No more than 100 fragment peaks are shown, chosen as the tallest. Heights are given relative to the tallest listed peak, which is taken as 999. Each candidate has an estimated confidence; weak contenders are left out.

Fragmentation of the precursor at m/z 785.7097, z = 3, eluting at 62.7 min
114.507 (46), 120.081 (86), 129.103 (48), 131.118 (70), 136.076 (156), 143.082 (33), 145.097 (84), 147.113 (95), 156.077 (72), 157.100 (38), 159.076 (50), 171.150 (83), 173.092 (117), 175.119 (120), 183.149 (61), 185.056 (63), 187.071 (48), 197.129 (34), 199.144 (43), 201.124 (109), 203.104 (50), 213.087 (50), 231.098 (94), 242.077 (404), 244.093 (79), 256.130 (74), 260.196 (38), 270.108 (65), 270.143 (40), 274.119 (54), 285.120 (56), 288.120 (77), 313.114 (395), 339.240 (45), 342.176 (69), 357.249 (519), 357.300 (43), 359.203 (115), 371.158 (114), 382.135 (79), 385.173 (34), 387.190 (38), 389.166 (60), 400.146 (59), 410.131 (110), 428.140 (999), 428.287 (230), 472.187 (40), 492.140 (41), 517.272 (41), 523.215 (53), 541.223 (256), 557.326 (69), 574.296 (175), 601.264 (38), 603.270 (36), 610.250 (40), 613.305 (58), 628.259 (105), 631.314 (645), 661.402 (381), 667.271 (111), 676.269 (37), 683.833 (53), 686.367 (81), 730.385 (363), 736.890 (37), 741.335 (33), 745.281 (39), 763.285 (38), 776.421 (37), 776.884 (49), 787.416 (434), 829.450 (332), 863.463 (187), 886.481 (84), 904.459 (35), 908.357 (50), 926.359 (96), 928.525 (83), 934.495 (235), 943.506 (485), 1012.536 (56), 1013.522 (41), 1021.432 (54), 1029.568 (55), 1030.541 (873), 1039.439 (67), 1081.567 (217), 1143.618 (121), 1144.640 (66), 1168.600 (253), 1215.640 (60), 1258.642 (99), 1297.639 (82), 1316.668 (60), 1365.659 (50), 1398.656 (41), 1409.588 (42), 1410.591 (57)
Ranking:
1) LC[+57.0215]SEDASYITGETVVVGGGTPSR, probability 0.99
Elemental formula: C98H159N27O38S
Calculated monoisotopic mass: 2354.1060 Da
Precursor mass error: +0.5 ppm
Intensity explained: 26%
Bond coverage: 15 of 22
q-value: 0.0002
From protein: Dehydrogenase/reductase SDR family member 4 (DHRS4, Q9BTZ2)
Position in protein: 255-277
Observed mass: 2354.107 Da
Peptide ends: one end was not made by the enzyme
Fragment assignments:
175.119 → y(1)
359.203 → y(3)
517.272 → y(5)
574.296 → y(6)
631.314 → y(7)
730.385 → y(8)
829.450 → y(9)
928.525 → y(10)
1029.568 → y(11)
1215.640 → y(13)
1316.668 → y(14)
274.119 → b(2)
676.269 → b(6)
763.285 → b(7)
926.359 → b(8)
1039.439 → b(9)
342.176 → y(3)-NH3
613.305 → y(7)-H2O
1012.536 → y(11)-NH3
472.187 → b(4)-H2O
745.281 → b(7)-H2O
908.357 → b(8)-H2O
1021.432 → b(9)-H2O
1409.588 → b(13)-H2O
256.130 → internal GTP
270.108 → internal TGE-H2O
288.120 → internal TGE
387.190 → internal GETV
389.166 → internal TGET
492.140 → internal C[+57.0215]SED
136.076 → Imm-Y
1410.591 → b(13)-H2O isotope

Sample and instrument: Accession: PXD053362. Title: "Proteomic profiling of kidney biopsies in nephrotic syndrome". Derived from Homo sapiens. Experimental condition: material: laser-microdissected kidney biopsy tissue (FFPE); clinical group: idiopathic nephrotic syndrome. The proteins underwent trypsin digestion. Spectra were acquired by HCD fragmentation; the instrument was Orbitrap Exploris 480.